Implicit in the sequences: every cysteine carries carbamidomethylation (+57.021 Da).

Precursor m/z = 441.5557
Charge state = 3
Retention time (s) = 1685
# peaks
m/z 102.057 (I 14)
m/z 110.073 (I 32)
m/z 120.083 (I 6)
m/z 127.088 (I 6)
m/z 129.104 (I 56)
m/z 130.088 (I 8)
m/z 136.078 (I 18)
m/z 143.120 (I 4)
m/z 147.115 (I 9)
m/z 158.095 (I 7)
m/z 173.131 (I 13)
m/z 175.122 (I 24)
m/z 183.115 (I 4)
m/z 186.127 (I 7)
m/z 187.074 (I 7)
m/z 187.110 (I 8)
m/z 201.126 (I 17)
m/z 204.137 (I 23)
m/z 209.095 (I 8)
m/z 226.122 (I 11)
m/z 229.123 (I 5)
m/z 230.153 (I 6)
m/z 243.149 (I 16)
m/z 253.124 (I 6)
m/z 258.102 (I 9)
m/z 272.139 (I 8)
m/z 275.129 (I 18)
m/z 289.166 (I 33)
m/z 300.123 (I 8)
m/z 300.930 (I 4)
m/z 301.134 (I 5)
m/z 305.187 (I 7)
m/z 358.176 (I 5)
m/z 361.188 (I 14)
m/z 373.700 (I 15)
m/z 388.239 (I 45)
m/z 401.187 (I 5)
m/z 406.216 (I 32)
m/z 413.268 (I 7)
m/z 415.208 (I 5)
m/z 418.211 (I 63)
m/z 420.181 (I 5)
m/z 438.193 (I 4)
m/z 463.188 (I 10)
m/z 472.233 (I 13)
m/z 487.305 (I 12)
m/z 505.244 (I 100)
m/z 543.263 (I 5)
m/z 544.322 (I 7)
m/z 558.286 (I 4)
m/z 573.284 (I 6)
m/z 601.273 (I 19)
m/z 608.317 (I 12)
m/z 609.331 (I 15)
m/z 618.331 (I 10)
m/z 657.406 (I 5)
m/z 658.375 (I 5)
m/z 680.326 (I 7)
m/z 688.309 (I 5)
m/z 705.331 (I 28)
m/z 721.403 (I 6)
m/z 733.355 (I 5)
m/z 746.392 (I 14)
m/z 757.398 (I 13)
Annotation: y1 +R at 175.122 | y3 +GE at 361.188 | y4 +G at 418.211 | y5 +S at 505.244 | y5^2 at 253.124 | y6 +L at 618.331 | y7 +D at 733.355 | b2 +NK at 243.149 | b3 +Y at 406.216 | b6 +PSD at 705.331 | y1-NH3 at 158.095 | y4-NH3 at 401.187 | y7-H2O^2 at 358.176 | b2-NH3 at 226.122 | b6-NH3 at 688.309 | internal PSD at 300.123 | internal YPSD at 463.188 | immonium E at 102.057 | immonium Y at 136.078
Candidates, best first:
- NKYPSDLSGGER (high)
Modifications: none; Chemical formula: C55H87N17O21; Precursor error: +14.4 ppm; Backbone bonds with an ion: 8 of 11; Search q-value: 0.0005; Order not shown by the fragments: N1-K2, P4-S5, G10-E11

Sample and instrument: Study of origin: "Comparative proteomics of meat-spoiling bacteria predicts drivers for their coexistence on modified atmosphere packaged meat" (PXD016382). The sample: material: bacterial cells; medium: meat simulation medium; time: exponential growth phase. Cleavage enzyme: trypsin. Tandem mass spectra were obtained on Q Exactive HF-X by means of HCD fragmentation.